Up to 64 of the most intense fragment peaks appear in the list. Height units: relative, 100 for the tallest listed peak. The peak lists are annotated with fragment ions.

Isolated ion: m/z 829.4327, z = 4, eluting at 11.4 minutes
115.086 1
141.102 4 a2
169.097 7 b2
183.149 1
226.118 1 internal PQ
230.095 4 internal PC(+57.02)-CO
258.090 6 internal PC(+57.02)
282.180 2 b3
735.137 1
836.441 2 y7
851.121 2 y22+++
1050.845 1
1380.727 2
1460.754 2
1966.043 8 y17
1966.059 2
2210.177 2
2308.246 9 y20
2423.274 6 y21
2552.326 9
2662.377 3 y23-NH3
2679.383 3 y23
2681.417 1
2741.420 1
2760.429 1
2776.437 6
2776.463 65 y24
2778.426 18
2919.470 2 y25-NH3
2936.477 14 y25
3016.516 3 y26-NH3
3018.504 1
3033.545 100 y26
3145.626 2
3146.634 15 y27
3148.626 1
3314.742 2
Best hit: APLPC(+57.02)PQQDVSRPPQALPC(+57.02)PLRPLPC(+57.02)PPR
Confidence in the match: 90%
Elemental formula: C145H236N44O39S3
Theoretical neutral mass: 3313.6998 Da
Precursor error: +0.6 ppm
Cleavages seen: 10 of 28
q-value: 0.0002
Neutral mass: 3313.702 Da

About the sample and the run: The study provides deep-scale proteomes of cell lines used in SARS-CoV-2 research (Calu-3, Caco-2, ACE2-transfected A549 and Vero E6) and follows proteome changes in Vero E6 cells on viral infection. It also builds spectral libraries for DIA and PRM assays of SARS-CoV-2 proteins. Digestion: trypsin. The peptides were measured on Orbitrap Fusion Lumos.